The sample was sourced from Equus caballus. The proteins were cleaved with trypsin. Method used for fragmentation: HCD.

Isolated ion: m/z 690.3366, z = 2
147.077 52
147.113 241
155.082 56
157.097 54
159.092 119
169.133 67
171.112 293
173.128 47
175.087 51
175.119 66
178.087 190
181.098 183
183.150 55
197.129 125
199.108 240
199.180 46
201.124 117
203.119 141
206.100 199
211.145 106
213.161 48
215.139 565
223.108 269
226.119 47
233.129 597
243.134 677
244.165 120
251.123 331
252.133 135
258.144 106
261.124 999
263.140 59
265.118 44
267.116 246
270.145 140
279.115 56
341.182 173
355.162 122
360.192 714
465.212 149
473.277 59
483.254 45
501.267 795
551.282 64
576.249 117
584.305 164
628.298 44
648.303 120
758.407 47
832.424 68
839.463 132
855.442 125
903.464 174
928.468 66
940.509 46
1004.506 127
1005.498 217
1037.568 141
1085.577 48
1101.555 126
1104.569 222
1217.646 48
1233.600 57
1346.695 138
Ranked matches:
- MFPTAALM[Oxidation]PGAEK (secure, 99%)
Monoisotopic mass: 1378.6625 Da; Source protein: Pseudouridine 5'-phosphatase (PUDP, F6Q1R8); Residues: 88-100; Species: Equus caballus; Neutral mass: 1378.659 Da
Annotation: 147.113 [y1] | 501.267 [y5] | 648.303 [y6] | 832.424 [y8] | 903.464 [y9] | 1004.506 [y10] | 1101.555 [y11] | 551.282 [y11^2] | 279.115 [b2] | 258.144 [y2-H2O] | 483.254 [y5-H2O] | 584.305 [y6-CH4SO] | 839.463 [y9-CH4SO] | 940.509 [y10-CH4SO] | 1037.568 [y11-CH4SO] | 251.123 [a2] | 226.119 [internal-PGA] | 252.133 [internal-PTA-H2O] | 270.145 [internal-PTA] | 341.182 [internal-PTAA] | 355.162 [internal-PGAE]